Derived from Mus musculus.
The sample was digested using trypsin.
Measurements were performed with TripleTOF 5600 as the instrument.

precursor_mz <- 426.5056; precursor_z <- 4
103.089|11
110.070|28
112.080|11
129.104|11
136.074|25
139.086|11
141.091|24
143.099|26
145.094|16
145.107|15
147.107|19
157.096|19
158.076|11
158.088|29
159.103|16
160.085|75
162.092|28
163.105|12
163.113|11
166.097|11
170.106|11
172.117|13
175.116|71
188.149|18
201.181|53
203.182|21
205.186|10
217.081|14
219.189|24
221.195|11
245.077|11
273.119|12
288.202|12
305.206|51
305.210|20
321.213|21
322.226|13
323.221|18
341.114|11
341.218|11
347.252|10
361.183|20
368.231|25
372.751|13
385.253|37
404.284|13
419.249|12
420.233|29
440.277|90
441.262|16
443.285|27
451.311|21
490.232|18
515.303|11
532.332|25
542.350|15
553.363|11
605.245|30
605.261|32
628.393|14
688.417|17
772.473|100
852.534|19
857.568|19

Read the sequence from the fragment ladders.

The precursor at m/z 426.5056 with charge 4+ has a neutral mass of 1701.993 Da.

Reading from the C-terminal end, the y series starts at water plus a proton (19.018):
y1 175.116: +156.098 = R
y2 288.202: +113.086 = L/I
y3 385.253: +97.051 = P
y4 532.332: +147.079 = F
y(n) 688.417: +156.085 = a gap that could be R, or G + V
What is left from the last y ion to MH+: 1014.58 = residues left unassigned

Starting from a proton (1.007), the b series reads from the N-terminus:
b1 420.233: +419.226 = D with the terminal +304.21
b2 852.534: +432.301 = K(+304.21)

From b 852.534, y 688.417 and the neutral mass: 163.06 = Y

Partial sequence: [+304.2054]-DK[+304.2054]Y<gap 156.085>FPLR. Read L as L or I.

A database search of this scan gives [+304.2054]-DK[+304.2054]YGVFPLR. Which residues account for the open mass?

- GV: calculated 156.090, observed 156.085
Its calculated mass is 1702.003 Da, and the precursor gives 1701.993.

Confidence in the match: almost certain
Interpreted peaks: immonium Y (136.074), y1-NH3 (158.088), y1 (175.116), y2 (288.202), intact tag (305.210), y3-NH3 (368.231), y3 (385.253), b1 (420.233), y4-NH3 (515.303), y4 (532.332), y6 (688.417), b2 (852.534)